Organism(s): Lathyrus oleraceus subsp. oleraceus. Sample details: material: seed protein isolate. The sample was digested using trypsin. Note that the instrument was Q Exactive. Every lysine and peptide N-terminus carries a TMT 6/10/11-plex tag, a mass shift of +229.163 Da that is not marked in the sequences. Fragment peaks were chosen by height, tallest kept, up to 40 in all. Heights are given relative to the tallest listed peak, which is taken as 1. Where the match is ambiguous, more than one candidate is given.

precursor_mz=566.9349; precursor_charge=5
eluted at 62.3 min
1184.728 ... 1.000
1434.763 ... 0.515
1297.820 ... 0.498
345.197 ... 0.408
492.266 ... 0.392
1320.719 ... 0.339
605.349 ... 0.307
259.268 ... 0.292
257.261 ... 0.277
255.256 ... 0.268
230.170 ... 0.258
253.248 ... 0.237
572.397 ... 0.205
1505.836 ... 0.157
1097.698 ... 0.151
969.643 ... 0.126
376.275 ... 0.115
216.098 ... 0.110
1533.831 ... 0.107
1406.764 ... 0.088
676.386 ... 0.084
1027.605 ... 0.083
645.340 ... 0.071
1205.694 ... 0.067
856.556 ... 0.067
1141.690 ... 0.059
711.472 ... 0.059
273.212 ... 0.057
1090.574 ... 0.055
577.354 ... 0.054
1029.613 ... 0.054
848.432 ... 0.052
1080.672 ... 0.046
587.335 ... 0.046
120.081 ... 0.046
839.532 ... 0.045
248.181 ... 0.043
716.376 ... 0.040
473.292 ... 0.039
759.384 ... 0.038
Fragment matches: 376.275 y1 +K, 572.397 y3 +PV, 856.556 y5 +QR, 969.643 y6 +I, 1097.698 y7 +Q, 1184.728 y8 +S, 1297.820 y9 +I, 345.197 b1 +N(+0.98), 492.266 b2 +F, 605.349 b3 +L, 676.386 b4 +A, 848.432 b6 +GD, 1205.694 b7 +K, 1320.719 b8 +D, 1434.763 b9 +N, 1533.831 b10 +V, 711.472 y4-NH3, 839.532 y5-NH3, 1080.672 y7-NH3, 587.335 b3-H2O, 716.376 b5-NH3, 577.354 a3, 1406.764 a9, 1505.836 a10, 216.098 int SQ, 473.292 int DK, 645.340 int GDKD, 120.081 imm(F), 230.170 intact tag
ID: N(+0.98)FLAGDKDNVISQIQRPVK - almost certain
Modified residues: deamidation on N1 | Theoretical neutral mass: 2829.6321 Da | Precursor mass error: +2.1 ppm | Bond coverage: 15 of 18 | Protein match: Cupin type-1 domain-containing protein (KIW84_056125, A0A9D5AGJ1) | Residues: 396-414 | Organism: Pisum sativum | Neutral mass: 2829.638 Da | Residues the ladder does not order: G5-D6, Q15-R16, P17-V18